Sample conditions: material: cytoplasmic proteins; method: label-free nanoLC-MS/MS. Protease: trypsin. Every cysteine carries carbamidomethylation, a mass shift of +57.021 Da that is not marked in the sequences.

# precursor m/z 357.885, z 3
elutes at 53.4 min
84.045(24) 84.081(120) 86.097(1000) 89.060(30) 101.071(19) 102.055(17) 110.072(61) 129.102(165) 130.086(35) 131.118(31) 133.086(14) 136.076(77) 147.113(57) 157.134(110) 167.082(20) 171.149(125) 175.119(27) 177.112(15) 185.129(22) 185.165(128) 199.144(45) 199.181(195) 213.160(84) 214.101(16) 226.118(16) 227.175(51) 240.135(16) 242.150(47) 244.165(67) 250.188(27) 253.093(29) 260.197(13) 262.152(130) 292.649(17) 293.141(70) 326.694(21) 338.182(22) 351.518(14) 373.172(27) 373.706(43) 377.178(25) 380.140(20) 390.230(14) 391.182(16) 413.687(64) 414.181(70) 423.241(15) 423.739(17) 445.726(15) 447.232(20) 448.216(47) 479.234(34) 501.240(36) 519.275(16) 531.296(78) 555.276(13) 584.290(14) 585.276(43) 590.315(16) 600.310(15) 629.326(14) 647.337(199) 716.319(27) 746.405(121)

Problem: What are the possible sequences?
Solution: ILVVGAEKDK
Confidence in the match: 99%

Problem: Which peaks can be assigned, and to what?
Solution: 84.045 immonium E-H2O, 84.081 immonium K-NH3, 86.097 immonium L/I, 102.055 immonium E, 129.102 y1-H2O, 130.086 y1-NH3, 147.113 y1, 171.149 VV-CO internal, 185.165 LV-CO internal, 199.144 VV internal, 199.181 a2, 213.160 LV internal, 227.175 b2, 373.172 EKD internal, 373.706 y7++, 423.241 y8++, 519.275 y4, 590.315 y5, 629.326 y6-H2O, 647.337 y6, 746.405 y7

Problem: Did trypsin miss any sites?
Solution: 1, on the C-terminal side of K8.

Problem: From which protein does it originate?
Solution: Probable manganese-dependent inorganic pyrophosphatase (ppaC, P65752), residues 264 to 273.